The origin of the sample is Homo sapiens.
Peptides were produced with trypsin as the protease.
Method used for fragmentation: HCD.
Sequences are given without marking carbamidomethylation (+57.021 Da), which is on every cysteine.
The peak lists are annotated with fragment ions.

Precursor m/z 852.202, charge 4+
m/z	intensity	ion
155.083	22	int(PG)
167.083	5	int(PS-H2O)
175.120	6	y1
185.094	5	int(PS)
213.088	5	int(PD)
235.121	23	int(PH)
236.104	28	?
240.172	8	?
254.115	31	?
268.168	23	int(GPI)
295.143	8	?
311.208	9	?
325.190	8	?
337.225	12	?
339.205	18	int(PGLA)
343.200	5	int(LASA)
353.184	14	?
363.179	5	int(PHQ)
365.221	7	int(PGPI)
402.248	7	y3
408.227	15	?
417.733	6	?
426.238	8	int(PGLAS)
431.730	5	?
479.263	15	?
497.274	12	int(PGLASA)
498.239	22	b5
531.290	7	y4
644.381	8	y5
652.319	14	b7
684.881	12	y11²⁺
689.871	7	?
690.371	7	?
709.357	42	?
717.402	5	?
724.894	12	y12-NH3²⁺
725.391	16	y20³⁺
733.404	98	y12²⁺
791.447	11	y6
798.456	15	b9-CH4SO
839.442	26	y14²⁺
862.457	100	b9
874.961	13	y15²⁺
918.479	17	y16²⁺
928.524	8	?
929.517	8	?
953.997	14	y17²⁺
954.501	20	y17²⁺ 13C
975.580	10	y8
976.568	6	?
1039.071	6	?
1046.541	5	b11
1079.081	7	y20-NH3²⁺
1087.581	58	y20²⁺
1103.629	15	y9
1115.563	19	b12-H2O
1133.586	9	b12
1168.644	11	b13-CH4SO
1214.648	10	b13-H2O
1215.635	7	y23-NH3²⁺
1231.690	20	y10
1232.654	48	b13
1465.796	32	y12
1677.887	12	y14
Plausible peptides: {"M[Oxidation]PGPVPGPIPSSVPGLASAPDPHQQLAFLEINR": "high, 98%"}
Mods: oxidation on M1 | Calculated monoisotopic mass: 3404.7551 Da | Explained intensity: 77% | Backbone bonds with an ion: 20 of 32 | Species: Homo sapiens | Measured neutral mass: 3404.779 Da | Residues the ladder does not order: M1-V5, P6-G7, P8-I9, P10-S11, P14-L16, P20-D21, L26-A27, I31-N32